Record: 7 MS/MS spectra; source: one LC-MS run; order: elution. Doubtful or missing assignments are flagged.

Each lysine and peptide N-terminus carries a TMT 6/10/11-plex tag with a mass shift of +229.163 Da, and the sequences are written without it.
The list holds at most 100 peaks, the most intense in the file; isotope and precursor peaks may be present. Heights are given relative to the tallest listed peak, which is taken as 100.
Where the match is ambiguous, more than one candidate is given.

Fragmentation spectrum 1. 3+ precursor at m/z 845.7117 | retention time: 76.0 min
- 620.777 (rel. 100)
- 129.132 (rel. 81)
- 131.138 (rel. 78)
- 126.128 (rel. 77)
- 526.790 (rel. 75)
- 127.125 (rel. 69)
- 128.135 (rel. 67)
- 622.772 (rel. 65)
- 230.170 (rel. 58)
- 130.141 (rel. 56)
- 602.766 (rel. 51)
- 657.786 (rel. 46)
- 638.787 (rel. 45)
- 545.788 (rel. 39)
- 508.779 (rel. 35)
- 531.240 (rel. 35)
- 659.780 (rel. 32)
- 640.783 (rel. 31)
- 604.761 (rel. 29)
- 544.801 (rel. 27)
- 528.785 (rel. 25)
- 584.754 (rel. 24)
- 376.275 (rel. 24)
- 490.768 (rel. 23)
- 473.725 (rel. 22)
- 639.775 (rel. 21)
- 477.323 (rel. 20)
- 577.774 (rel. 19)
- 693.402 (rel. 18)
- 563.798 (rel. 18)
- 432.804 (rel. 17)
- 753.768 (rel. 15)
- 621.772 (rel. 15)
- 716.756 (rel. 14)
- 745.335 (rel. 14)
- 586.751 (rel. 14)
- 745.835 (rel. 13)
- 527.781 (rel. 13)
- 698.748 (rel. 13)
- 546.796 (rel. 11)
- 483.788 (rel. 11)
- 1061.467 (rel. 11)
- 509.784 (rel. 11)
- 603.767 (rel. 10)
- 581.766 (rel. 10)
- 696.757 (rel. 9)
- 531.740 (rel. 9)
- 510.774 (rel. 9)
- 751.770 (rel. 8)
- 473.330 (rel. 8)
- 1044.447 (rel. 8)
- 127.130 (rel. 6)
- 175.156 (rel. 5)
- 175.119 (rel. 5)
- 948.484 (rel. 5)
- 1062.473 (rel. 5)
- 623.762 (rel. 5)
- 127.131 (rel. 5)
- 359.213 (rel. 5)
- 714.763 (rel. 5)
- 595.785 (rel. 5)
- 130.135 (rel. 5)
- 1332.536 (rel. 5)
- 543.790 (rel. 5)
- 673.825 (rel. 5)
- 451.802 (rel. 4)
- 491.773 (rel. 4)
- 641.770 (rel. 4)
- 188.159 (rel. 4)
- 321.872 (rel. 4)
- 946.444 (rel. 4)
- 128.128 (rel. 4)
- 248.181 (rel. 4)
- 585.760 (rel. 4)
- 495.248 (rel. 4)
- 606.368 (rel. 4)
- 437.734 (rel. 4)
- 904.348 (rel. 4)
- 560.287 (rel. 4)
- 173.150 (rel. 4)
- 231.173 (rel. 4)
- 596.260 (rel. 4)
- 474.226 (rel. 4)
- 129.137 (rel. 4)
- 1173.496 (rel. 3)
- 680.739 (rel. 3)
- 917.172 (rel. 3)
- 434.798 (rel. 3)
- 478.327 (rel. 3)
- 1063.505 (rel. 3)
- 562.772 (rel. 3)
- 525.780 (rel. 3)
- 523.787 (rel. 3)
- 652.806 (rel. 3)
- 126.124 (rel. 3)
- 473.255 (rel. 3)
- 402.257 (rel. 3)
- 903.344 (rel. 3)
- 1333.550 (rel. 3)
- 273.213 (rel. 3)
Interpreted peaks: 376.28 y1 +K, 477.32 y2 +T, 606.37 y3 +E, 693.40 y4 +S, 359.21 b1 +E, 473.26 b2 +N, 560.29 b3 +S, 946.44 b6 +RDD, 473.73 b6^2, 1061.47 b7 +D, 531.24 b7^2, 745.34 b11^2, 948.48 y7-98, 1063.51 y8-98, 1044.45 b7-17, 1173.50 b8-17, 586.75 b8-18^2, 230.17 tag ion, 126.12 reporter, 126.13 reporter, 127.13 reporter, 127.13 reporter, 127.13 reporter, 128.13 reporter, 128.14 reporter, 129.13 reporter, 129.14 reporter, 130.14 reporter, 130.14 reporter, 131.14 reporter, 231.17 tag ion 13C, 474.23 b6^2 13C, 478.33 y2 13C, 531.74 b7^2 13C, 745.84 b11^2 13C, 1062.47 b7 13C
Leading candidate: ENSRDDDELADAS[Phospho]DSETK
Reliability: 0.95
Other candidates: none
Modifications: phosphorylation on S13 | Measured neutral mass: 2534.113 Da | Order not fixed by the main ion series: R4-D6, E8-D11, A12-D14

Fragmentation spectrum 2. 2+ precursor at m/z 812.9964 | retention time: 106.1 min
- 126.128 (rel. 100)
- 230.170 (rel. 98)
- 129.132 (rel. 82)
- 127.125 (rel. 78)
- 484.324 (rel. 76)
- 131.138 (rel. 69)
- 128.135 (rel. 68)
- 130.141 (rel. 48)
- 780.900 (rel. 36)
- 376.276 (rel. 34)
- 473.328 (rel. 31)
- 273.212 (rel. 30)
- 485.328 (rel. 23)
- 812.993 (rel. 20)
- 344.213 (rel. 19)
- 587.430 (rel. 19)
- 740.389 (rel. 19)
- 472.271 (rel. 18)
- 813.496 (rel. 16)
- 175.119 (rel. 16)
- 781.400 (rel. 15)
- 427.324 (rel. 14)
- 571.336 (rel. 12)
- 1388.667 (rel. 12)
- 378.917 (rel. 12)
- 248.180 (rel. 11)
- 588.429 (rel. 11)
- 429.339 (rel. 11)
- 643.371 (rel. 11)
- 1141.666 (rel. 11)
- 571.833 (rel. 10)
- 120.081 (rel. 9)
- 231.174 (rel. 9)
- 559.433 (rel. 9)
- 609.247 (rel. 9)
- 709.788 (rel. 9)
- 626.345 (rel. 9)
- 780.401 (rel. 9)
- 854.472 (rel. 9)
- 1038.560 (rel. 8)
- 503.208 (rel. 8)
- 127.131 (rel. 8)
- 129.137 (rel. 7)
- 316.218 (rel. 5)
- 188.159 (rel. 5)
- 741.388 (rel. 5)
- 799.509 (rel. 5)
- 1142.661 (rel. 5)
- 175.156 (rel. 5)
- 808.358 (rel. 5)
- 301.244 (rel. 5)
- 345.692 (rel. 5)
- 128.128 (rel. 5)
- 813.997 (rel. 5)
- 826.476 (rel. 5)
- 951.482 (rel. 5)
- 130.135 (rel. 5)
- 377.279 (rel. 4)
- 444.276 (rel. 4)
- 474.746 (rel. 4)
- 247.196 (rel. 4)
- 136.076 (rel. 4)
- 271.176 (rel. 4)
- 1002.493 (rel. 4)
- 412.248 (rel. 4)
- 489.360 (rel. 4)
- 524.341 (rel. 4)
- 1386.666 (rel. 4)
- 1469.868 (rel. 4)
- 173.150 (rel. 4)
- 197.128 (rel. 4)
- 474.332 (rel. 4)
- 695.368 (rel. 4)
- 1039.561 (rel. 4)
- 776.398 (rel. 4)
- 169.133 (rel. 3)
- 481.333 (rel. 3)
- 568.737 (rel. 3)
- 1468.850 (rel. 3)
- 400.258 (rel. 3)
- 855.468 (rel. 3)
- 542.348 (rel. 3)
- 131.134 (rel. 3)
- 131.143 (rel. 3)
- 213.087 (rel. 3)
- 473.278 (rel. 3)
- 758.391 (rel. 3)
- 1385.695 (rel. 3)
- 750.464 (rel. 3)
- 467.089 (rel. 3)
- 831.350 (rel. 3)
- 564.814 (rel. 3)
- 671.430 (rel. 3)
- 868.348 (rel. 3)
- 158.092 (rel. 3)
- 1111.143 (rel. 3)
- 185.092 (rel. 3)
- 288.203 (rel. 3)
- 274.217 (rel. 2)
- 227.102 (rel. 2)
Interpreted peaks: 175.12 y1 +R, 288.20 y2 +L, 484.32 y4 +PV, 826.48 y7 +LND, 1038.56 y9 +PD, 587.43 b1 +K, 799.51 b3 +PD, 1141.67 b6 +LND, 571.34 b6^2, 158.09 y1-17, 271.18 y2-17, 559.43 a1, 812.99 prec^2, 230.17 tag ion, 126.13 reporter, 127.13 reporter, 127.13 reporter, 128.13 reporter, 128.14 reporter, 129.13 reporter, 129.14 reporter, 130.14 reporter, 130.14 reporter, 131.13 reporter, 131.14 reporter, 131.14 reporter, 231.17 tag ion 13C, 485.33 y4 13C, 571.83 b6^2 13C, 588.43 b1 13C, 813.50 prec^2 13C, 814.00 prec^2 13C2, 1039.56 y9 13C, 1142.66 b6 13C
Leading candidate: KPDLNDPVLR
Reliability: 0.98
Other candidates: none
Modifications: only the fixed ones | Species: Arabidopsis thaliana | Measured neutral mass: 1623.978 Da | Order not fixed by the main ion series: P2-D3, L4-D6, P7-V8

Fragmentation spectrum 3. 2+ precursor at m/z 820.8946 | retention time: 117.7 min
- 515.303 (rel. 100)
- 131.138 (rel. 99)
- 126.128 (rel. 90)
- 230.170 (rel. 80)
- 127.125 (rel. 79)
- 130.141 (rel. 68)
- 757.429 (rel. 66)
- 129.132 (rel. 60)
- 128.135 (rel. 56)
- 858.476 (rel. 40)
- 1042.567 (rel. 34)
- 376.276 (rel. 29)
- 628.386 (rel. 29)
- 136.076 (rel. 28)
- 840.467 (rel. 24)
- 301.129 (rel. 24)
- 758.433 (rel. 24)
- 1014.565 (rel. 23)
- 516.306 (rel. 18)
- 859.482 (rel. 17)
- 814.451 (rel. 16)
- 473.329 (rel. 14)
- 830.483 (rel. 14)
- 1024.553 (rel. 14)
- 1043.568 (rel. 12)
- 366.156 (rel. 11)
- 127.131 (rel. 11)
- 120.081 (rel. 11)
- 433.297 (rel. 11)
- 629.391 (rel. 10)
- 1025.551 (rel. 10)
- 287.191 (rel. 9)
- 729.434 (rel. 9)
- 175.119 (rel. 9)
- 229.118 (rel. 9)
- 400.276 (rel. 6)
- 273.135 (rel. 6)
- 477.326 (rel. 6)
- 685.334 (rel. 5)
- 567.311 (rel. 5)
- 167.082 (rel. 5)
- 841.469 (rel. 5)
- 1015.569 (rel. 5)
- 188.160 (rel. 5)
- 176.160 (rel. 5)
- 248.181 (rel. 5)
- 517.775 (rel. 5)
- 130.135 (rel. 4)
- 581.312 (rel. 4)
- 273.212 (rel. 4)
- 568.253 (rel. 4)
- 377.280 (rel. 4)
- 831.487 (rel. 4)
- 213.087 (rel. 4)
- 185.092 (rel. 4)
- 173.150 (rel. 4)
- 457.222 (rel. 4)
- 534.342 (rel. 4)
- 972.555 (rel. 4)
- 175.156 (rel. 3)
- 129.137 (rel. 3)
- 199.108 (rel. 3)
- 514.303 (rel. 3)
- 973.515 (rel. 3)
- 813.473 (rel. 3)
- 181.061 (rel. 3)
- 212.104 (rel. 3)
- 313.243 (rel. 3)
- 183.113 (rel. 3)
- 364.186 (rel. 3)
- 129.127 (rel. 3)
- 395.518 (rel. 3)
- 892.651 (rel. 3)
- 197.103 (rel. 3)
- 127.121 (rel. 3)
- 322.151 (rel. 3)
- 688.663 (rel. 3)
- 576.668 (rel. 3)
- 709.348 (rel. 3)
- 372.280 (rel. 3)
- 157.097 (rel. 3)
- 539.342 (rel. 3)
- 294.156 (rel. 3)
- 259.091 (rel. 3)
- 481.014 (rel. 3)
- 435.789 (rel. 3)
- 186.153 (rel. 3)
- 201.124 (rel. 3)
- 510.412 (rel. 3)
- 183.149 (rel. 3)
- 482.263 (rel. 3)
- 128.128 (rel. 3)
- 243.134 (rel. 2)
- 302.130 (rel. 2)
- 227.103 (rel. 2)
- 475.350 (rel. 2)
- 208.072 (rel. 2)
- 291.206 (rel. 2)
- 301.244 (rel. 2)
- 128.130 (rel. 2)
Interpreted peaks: 287.19 b1 +G, 400.28 b2 +L, 515.30 b3 +D, 628.39 b4 +I, 757.43 b5 +E, 858.48 b6 +T, 1042.57 b8 +PS, 201.12 y2-98, 364.19 y3-98, 685.33 y6-98, 840.47 b6-18, 1024.55 b8-18, 581.31 b9-18^2, 372.28 a2, 729.43 a5, 830.48 a6, 1014.57 a8, 157.10 internal-PS-28, 167.08 internal-PS-18, 185.09 internal-PS, 199.11 internal-TP, 229.12 internal-LD, 243.13 internal-IE, 273.14 internal-HY-28, 301.13 internal-HY, 322.15 internal-PSH, 136.08 immonium Y, 230.17 tag ion, 126.13 reporter, 127.12 reporter, 127.13 reporter, 127.13 reporter, 128.13 reporter, 128.13 reporter, 128.14 reporter, 129.13 reporter, 129.13 reporter, 129.14 reporter, 130.14 reporter, 130.14 reporter, 131.14 reporter, 302.13 internal-HY 13C, 516.31 b3 13C, 629.39 b4 13C, 758.43 b5 13C, 831.49 a6 13C, 841.47 b6-18 13C, 859.48 b6 13C, 1015.57 a8 13C, 1025.55 b8-18 13C, 1043.57 b8 13C
Leading candidate: GLDIETPSHYT[Phospho]V
Reliability: 0.55
Other candidates: GLDIETPS[Phospho]HYTV 0.40
Measured neutral mass: 1639.775 Da

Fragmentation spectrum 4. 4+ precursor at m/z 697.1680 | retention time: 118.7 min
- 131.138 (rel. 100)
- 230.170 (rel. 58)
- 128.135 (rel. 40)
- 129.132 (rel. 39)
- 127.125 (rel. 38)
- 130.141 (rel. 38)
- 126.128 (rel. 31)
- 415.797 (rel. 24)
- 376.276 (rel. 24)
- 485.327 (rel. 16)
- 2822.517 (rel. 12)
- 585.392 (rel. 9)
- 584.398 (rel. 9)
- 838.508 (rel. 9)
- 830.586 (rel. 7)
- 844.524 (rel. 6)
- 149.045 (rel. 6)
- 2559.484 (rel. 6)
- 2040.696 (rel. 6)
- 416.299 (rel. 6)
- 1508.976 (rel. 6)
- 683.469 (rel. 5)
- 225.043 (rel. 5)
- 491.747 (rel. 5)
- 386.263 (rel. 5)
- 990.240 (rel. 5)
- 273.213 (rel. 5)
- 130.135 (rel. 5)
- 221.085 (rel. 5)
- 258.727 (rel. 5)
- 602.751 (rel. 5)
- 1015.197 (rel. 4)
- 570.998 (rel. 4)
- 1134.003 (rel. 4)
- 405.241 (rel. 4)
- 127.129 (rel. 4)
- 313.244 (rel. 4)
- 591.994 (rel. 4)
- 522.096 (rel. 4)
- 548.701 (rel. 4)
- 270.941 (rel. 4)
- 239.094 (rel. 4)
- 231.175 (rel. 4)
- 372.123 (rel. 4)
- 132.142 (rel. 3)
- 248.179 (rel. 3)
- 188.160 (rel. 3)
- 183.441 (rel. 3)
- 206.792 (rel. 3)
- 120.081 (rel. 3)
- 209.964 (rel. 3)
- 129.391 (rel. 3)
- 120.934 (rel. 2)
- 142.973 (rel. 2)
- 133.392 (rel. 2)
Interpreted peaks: 376.28 y1 +K, 830.59 y3 +PK, 415.80 y3^2, 485.33 b3 +ALA, 584.40 b4 +V, 683.47 b5 +V, 585.39 b7^2 +EK, 273.21 a1, 230.17 tag ion, 126.13 reporter, 127.13 reporter, 127.13 reporter, 128.14 reporter, 129.13 reporter, 130.14 reporter, 130.14 reporter, 131.14 reporter, 132.14 reporter 13C, 231.18 tag ion 13C, 416.30 y3^2 13C
Leading candidate: ALAVVEKPIEEHT[Phospho]PKK
Reliability: 0.90
Other candidates: none
Modifications: phosphorylation on T13 | Species: Arabidopsis thaliana | Measured neutral mass: 2784.643 Da | Order not fixed by the main ion series: A1-A3, E6-K7, P8-T13, P14-K15

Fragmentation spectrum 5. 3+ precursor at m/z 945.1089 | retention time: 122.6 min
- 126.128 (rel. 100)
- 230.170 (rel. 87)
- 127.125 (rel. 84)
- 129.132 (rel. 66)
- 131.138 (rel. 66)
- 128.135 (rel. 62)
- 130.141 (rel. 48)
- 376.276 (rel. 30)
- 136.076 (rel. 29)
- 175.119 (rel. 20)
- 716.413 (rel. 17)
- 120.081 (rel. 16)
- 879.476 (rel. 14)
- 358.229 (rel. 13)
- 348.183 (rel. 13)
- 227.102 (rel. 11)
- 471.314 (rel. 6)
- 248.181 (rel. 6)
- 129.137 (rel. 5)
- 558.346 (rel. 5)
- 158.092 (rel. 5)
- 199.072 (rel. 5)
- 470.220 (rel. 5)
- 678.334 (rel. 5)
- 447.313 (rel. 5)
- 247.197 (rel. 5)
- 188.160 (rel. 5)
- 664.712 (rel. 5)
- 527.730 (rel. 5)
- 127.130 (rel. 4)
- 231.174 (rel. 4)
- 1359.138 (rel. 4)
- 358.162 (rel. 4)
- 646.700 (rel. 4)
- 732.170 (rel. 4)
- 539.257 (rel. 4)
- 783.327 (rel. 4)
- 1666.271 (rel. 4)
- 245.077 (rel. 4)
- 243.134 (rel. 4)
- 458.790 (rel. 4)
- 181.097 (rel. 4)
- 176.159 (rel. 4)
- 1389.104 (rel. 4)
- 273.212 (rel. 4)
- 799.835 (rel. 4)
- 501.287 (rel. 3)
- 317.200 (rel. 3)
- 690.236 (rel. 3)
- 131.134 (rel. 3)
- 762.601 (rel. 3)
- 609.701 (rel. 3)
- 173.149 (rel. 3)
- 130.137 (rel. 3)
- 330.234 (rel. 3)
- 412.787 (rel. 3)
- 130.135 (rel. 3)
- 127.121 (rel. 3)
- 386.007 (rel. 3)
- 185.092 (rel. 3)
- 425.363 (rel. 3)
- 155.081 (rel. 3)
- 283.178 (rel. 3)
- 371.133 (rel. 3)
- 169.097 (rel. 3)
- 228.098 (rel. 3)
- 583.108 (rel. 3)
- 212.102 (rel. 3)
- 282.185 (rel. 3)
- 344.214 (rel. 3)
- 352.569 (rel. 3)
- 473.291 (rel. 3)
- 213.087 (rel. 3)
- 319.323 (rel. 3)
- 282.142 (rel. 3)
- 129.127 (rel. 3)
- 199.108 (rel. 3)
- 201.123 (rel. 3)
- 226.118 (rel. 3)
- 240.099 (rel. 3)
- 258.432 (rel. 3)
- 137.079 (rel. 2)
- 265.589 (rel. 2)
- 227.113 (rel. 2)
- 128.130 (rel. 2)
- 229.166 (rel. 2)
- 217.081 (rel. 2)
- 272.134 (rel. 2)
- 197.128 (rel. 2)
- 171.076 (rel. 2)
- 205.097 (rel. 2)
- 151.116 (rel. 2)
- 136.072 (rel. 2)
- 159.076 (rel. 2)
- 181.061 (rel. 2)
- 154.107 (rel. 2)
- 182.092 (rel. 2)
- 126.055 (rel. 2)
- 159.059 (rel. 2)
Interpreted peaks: 175.12 y1 +R, 348.18 y5^2, 470.22 y7^2 +ED, 527.73 y8^2 +D, 358.23 b1 +Q, 471.31 b2 +L, 558.35 b3 +S, 716.41 b5 +TG, 879.48 b6 +Y, 158.09 y1-17, 272.13 y2-17, 678.33 y5-17, 330.23 a1, 358.16 internal-LED, 136.08 immonium Y, 230.17 tag ion, 126.13 reporter, 127.12 reporter, 127.13 reporter, 127.13 reporter, 128.13 reporter, 128.14 reporter, 129.13 reporter, 129.13 reporter, 129.14 reporter, 130.14 reporter, 130.14 reporter, 130.14 reporter, 131.13 reporter, 131.14 reporter, 137.08 immonium Y 13C, 231.17 tag ion 13C
Leading candidate: QLSTGYLEDALDEDDEDYRSNR
Reliability: 0.90
Other candidates: none
Modifications: only the fixed ones | Measured neutral mass: 2832.305 Da | Order not fixed by the main ion series: T4-G5, L7-D14, E16-D17, Y18-N21

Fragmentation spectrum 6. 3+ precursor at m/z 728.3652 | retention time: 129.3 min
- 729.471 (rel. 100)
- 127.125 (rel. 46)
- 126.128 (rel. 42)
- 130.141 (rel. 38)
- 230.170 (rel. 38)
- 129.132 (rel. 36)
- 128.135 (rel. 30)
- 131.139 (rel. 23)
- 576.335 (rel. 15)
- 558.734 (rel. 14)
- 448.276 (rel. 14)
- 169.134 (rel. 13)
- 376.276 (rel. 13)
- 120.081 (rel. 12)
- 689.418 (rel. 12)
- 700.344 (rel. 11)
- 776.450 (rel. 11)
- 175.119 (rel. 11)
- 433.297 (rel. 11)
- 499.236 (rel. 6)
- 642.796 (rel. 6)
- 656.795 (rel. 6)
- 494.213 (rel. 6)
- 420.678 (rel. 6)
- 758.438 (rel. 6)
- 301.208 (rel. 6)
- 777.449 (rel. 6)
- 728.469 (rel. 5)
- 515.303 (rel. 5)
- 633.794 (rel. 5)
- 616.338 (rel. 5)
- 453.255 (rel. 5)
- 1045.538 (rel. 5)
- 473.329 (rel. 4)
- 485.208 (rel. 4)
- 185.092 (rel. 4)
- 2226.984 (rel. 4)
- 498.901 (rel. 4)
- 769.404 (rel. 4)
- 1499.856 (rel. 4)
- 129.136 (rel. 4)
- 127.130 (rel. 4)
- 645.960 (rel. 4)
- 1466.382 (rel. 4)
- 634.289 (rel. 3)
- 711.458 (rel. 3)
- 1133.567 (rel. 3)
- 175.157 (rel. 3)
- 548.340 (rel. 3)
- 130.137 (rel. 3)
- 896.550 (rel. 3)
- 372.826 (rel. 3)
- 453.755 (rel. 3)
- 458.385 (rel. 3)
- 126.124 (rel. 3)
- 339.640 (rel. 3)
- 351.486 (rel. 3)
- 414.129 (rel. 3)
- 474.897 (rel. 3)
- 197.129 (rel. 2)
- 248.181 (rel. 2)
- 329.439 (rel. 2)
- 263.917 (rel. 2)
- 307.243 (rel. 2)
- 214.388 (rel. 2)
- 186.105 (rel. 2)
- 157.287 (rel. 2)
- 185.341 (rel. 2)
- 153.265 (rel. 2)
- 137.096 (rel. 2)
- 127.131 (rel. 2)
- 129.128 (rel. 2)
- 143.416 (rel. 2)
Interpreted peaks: 175.12 y1 +R, 700.34 y6, 301.21 b1 +A, 448.28 b2 +F, 576.34 b3 +Q, 689.42 b4 +L, 776.45 b5 +S, 758.44 b5-18, 548.34 a3, 120.08 immonium F, 230.17 tag ion, 126.12 reporter, 126.13 reporter, 127.13 reporter, 127.13 reporter, 127.13 reporter, 128.14 reporter, 129.13 reporter, 129.13 reporter, 129.14 reporter, 130.14 reporter, 130.14 reporter, 131.14 reporter, 777.45 b5 13C
Leading candidate: AFQLSIS[Phospho]PVSGSPPM[Oxidation]SPR
Reliability: 0.55
Other candidates: AFQLSISPVSGS[Phospho]PPM[Oxidation]SPR 0.25; AFQLSISPVS[Phospho]GSPPM[Oxidation]SPR 0.05
Measured neutral mass: 2182.074 Da

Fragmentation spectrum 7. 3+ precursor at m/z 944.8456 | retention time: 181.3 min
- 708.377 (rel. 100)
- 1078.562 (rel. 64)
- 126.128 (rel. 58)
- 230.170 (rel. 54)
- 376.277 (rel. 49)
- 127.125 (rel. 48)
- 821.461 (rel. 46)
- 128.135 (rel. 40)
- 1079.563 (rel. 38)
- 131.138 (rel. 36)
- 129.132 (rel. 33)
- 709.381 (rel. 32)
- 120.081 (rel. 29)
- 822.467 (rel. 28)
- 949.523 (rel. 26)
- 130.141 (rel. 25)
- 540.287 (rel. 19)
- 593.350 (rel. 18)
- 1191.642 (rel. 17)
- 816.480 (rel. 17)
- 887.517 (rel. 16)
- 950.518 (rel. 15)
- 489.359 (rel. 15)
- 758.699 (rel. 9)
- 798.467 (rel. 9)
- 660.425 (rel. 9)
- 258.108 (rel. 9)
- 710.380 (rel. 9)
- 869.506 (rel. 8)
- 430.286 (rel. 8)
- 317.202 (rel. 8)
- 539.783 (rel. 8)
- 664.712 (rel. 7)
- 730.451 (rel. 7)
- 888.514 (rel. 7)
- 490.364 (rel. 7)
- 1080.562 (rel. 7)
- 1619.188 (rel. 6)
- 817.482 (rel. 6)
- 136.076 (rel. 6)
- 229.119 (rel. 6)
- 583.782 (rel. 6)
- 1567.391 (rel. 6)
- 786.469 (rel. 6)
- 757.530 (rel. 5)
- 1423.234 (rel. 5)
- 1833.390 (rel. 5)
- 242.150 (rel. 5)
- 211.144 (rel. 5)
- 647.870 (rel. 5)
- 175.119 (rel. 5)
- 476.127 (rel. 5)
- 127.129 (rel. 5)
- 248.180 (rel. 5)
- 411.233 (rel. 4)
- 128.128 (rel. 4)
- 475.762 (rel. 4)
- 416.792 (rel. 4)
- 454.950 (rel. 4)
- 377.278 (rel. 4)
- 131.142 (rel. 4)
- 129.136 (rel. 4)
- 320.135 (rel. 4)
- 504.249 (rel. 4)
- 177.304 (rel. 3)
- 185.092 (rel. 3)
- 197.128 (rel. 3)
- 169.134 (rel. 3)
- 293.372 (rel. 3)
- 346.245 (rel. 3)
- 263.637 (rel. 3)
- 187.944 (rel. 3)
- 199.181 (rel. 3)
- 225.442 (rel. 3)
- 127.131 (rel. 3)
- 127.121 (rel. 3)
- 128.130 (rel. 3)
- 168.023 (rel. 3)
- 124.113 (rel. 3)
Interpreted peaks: 376.28 y1 +K, 489.36 y2 +L, 660.43 y4 +GN, 317.20 b1 +S, 430.29 b2 +L, 593.35 b3 +Y, 708.38 b4 +D, 821.46 b5 +L, 949.52 b6 +Q, 1078.56 b7 +E, 1191.64 b8 +L, 816.48 y6-98, 887.52 y7-98, 229.12 internal-DL, 242.15 internal-LQ, 258.11 internal-QE, 136.08 immonium Y, 230.17 tag ion, 126.13 reporter, 127.12 reporter, 127.13 reporter, 127.13 reporter, 127.13 reporter, 128.13 reporter, 128.13 reporter, 128.14 reporter, 129.13 reporter, 129.14 reporter, 130.14 reporter, 131.14 reporter, 131.14 reporter, 377.28 y1 13C, 490.36 y2 13C, 709.38 b4 13C, 710.38 b4 13C2, 817.48 y6-98 13C, 822.47 b5 13C, 888.51 y7-98 13C, 950.52 b6 13C, 1079.56 b7 13C, 1080.56 b7 13C2
Leading candidate: SLYDLQELLDTTIIASS[Phospho]GNLK
Reliability: 0.55
Other candidates: SLYDLQELLDTTIIAS[Phospho]SGNLK 0.45
Measured neutral mass: 2831.515 Da

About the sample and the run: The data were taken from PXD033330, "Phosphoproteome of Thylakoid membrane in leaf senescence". The sample was sourced from Arabidopsis thaliana. The study asks how the thylakoid kinase STN7 affects leaf senescence in Arabidopsis. Thylakoid membrane proteomes and phosphoproteomes from wild type and stn7 mutant leaves across senescence were compared using 6-plex TMT labelling, with all conditions mixed in each run. Sample details: material: leaf thylakoid membrane; extract: phosphopeptides (Fe3+-NTA IMAC enrichment); fraction: 03. Proteins were digested with trypsin. Source instrument: Q Exactive.